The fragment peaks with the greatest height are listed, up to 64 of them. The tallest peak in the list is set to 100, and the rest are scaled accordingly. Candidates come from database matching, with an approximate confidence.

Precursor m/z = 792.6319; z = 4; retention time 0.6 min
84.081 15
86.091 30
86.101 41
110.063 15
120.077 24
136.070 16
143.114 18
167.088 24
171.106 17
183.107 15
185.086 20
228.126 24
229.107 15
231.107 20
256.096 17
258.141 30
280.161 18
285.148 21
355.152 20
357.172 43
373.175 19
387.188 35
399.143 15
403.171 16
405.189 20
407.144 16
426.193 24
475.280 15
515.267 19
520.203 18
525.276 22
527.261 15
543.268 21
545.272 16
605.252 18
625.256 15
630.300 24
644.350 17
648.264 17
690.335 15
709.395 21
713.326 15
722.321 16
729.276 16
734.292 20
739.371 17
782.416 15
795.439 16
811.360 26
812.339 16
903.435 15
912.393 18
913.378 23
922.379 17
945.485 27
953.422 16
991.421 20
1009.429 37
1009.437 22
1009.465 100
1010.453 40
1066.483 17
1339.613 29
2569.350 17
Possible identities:
1. (+57.02)-IGESVFTTAIQIC(+57.02)THLGC(+57.02)IPTYQDEEK	40%
Observed mass: 3166.498 Da
Annotation: 84.081 immonium K-NH3, 120.077 immonium F, 143.114 a1, 171.106 b1, 228.126 b2, 258.141 y2-H2O, 357.172 b3, 387.188 y3-H2O, 399.143 C(+57.02)TH internal, 405.189 y3, 407.144 YQD internal, 426.193 b4-H2O, 515.267 a5, 520.203 y4, 525.276 b5-H2O, 543.268 b5, 605.252 PTYQD internal, 648.264 y5, 690.335 b6, 734.292 PTYQDE internal, 811.360 y6, 912.393 y7, 945.485 b9-H2O, 991.421 y8-H2O, 1009.437 y8, 1339.613 y11

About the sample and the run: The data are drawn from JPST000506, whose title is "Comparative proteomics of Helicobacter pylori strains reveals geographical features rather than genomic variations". Experimental condition: organism: Helicobacter pylori. Protein digestion was performed with trypsin.